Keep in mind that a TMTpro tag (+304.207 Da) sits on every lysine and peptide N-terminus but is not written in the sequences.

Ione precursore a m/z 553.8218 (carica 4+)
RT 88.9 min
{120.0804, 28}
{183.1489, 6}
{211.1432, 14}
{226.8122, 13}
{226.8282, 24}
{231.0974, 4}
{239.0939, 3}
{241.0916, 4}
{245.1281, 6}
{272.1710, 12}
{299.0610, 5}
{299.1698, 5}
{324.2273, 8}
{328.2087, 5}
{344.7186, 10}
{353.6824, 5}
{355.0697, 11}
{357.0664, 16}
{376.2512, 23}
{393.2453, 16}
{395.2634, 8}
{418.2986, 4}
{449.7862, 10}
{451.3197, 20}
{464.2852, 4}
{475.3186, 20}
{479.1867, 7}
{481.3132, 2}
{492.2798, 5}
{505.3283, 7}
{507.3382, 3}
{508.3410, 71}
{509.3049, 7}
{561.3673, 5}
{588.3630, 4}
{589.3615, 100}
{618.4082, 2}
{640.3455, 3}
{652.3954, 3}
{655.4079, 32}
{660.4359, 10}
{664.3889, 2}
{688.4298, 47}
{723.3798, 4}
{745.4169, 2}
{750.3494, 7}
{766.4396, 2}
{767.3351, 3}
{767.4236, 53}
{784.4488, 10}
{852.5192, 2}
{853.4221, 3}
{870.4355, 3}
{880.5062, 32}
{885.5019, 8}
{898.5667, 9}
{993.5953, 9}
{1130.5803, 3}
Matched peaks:
ion	m/z
b3	589.3615
y2	508.3410
y4-NH3	767.4236
b4	688.4298
y3	655.4079
immonium F	120.0804
b1	376.2512
b2	475.3186
y1	451.3197
int(PL)	211.1432
y4	784.4488
a4	660.4359
b6	898.5667
int(PLL)	324.2273
y5	885.5019
int(PLLA)	395.2634
int(PLLAN)	509.3049
int(PL-CO)	183.1489
a3	561.3673
y3++	328.2087
int(LAN)	299.1698
int(TE)	231.0974
int(PLLANM)	640.3455
y7	1130.5803
y4-H2O	766.4396
Putative peptide: AVNVPLLANMTEFGK
Probability correct: 99%
Next best: -
Chemical formula: C88[13C]14H168N20[15N]4O27S; Error: -0.1 ppm; Bonds covered: 11 of 14

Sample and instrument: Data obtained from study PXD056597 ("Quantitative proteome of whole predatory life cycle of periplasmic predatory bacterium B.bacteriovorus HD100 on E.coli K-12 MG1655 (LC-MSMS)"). Material from Bdellovibrio bacteriovorus HD100 was analysed. Experimental condition: strain: HD100 and K-12 MG1655; material: cell pellet; genotype: wild type; medium: Ca/HEPES buffer. The protease used was trypsin. MS used: Orbitrap Fusion Lumos.